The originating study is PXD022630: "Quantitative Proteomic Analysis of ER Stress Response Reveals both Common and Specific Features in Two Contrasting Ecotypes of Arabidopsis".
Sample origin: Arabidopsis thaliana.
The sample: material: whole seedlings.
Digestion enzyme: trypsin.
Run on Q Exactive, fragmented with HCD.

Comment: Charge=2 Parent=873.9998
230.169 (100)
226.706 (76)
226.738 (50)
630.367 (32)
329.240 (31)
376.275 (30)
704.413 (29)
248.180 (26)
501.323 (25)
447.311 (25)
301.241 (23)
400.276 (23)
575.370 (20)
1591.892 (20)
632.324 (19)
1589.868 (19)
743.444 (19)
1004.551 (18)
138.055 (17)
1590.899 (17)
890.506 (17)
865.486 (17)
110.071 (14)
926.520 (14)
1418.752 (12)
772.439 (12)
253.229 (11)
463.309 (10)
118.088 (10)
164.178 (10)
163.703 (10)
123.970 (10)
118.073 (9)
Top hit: (tmt)-VATEINSVEQAK(tmt)
Match probability: 0.99
Formula: C70[13C]8H133N17[15N]2O25
Precursor mass error: -4.5 ppm
Share of listed intensity explained: 56%
Cleavages seen: 10 of 11
Peptide ends: one end was not made by the enzyme
Labelled peaks:
m/z 230.169: tag ion
m/z 301.241: a1
m/z 329.240: b1
m/z 376.275: y1
m/z 400.276: b2
m/z 447.311: y2
m/z 501.323: b3
m/z 575.370: y3
m/z 630.367: b4
m/z 704.413: y4
m/z 743.444: b5
m/z 865.486: precursor-NH3++
m/z 890.506: y6
m/z 926.520: b7-H2O
m/z 1004.551: y7
m/z 1418.752: y11